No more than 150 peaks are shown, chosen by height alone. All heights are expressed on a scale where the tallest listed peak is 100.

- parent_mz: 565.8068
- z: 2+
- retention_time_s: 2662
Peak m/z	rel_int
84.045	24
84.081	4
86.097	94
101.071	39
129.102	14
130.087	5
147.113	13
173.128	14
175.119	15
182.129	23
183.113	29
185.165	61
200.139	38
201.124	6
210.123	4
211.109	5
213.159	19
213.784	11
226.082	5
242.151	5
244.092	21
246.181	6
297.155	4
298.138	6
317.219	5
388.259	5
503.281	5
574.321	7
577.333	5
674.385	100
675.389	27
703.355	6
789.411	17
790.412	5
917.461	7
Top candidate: QVSLEADAAVK
Probability correct: 99%
Runners-up: none close
Modifications: none
Precursor mass error: +1.0 ppm
Backbone bonds with an ion: 7 of 10
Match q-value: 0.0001
Precursor neutral mass: 1129.599 Da
Order taken from the database: Q1-L4
Marked peaks: y1 = 147.113 | y2 = 246.181 | y3 = 317.219 | y4 = 388.259 | y5 = 503.281 | y6 = 574.321 | y7 = 703.355 | y1-H2O = 129.102 | y1-NH3 = 130.087 | b2-H2O = 210.123 | b2-NH3 = 211.109 | b3-H2O = 297.155 | b3-NH3 = 298.138 | a1 = 101.071 | a2 = 200.139 | internal-AAV = 242.151 | immonium E-H2O = 84.045 | immonium K-NH3 = 84.081 | immonium L/I = 86.097

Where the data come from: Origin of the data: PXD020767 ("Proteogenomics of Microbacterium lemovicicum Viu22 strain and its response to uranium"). Sampled organism(s): Microbacterium sp. LEw-1055. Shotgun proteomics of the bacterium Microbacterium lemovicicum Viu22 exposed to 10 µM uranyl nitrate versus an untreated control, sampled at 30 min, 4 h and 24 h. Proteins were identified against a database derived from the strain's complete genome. The sample: strain: Viu22. Proteolysis: trypsin. Tandem mass spectra were obtained on Q Exactive HF.